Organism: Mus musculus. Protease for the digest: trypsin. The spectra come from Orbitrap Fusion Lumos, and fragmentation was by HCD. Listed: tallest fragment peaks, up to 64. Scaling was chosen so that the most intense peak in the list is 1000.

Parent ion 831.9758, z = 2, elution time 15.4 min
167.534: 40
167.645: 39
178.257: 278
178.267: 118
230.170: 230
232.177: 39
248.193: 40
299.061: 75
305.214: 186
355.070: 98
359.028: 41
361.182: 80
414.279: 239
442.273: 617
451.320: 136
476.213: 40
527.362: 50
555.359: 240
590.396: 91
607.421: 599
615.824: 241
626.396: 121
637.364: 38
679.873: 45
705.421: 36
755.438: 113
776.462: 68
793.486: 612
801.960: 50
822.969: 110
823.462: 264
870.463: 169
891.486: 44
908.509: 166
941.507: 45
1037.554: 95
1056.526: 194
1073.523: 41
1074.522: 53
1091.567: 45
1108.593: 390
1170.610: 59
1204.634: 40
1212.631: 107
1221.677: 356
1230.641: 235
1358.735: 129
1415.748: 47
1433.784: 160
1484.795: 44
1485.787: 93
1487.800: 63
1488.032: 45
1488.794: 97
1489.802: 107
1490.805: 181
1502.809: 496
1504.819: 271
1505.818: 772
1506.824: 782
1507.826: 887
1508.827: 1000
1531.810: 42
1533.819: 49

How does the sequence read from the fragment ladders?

Taking the precursor at m/z 831.9758 with its charge of 2+, we get a neutral mass of 1661.937 Da.

y-ion ladder, read starting at the C-terminus, from H2O plus a proton (19.018):
y1 451.320: +432.302 = K(+304.21)
y2 607.421: +156.101 = R
y ion 793.486: +186.065 = maybe W, or A + D, or E + G; order not shown
y ion 908.509: +115.023 = D
y ion 1037.554: +129.045 = E
y ion 1108.593: +71.039 = A
y ion 1221.677: +113.084 = L/I
Subtract the last y ion from the whole peptide (MH+): 441.27 = H with the terminal +304.21

b series (read from the N-terminus; start 1.007, a proton):
b1 442.273: +441.266 = H with the terminal +304.21
b2 555.359: +113.086 = L/I
b3 626.396: +71.037 = A
b4 755.438: +129.042 = E
b5 870.463: +115.025 = D
b6 941.507: +71.044 = A
b7 1056.526: +115.019 = D
b8 1212.631: +156.105 = R
Final b -> MH+ less water: 432.30 = K(+304.21)

The match is the peptide (+304.21)-HIAEDADRK(+304.21). Its calculated mass is 1661.935 Da. The ladders do not distinguish L from I.

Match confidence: very strong, 99%
Ions assigned: 305.214 whole tag | 414.279 a(1)+ | 442.273 b(1)+ | 451.320 y(1)+ | 527.362 a(2)+ | 555.359 b(2)+ | 590.396 y(2)-NH3+ | 607.421 y(2)+ | 626.396 b(3)+ | 705.421 y(3)-NH3+ | 755.438 b(4)+ | 776.462 y(4)-NH3+ | 793.486 y(4)+ | 822.969 precursor-H2O++ | 823.462 precursor-NH3++ | 870.463 b(5)+ | 891.486 y(5)-NH3+ | 908.509 y(5)+ | 941.507 b(6)+ | 1037.554 y(6)+ | 1056.526 b(7)+ | 1091.567 y(7)-NH3+ | 1108.593 y(7)+ | 1212.631 b(8)+ | 1221.677 y(8)+